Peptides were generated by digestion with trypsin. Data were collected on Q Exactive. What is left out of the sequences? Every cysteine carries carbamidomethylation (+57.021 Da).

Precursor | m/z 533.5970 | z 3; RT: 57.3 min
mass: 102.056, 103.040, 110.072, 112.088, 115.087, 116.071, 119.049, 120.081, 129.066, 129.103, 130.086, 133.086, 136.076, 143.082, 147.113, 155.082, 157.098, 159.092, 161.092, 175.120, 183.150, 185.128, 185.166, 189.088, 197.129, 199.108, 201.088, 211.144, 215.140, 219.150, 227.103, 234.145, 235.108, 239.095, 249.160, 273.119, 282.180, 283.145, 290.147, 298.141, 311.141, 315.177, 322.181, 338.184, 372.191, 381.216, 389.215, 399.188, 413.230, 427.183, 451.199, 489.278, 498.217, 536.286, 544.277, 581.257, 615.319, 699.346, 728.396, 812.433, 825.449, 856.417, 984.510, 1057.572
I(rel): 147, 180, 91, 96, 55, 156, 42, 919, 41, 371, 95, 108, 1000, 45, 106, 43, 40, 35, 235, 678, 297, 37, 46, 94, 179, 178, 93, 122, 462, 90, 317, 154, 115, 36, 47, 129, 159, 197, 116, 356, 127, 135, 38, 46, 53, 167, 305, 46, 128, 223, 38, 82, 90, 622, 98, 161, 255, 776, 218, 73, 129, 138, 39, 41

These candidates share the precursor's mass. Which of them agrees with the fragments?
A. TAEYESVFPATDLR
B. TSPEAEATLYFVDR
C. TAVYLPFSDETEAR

Option B, TSPEAEATLYFVDR.

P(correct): 0.99
Labelled peaks: {"immonium Y": 136.08, "immonium F": 120.08, "y5": 699.35, "y1": 175.12, "y4": 536.29, "internal TL": 215.14, "internal PEA": 298.14, "internal PE": 227.10, "y3": 389.22, "a2": 161.09, "internal PEAE": 427.18, "internal YF-CO": 283.15, "internal TL-H2O": 197.13, "internal PE-CO": 199.11, "immonium E": 102.06, "y2-NH3": 273.12, "internal YF": 311.14, "y2": 290.15, "immonium R-NH3": 112.09, "b2": 189.09, "internal EA": 201.09, "internal PEAEA": 498.22, "y6": 812.43, "y3-NH3": 372.19, "y8": 984.51}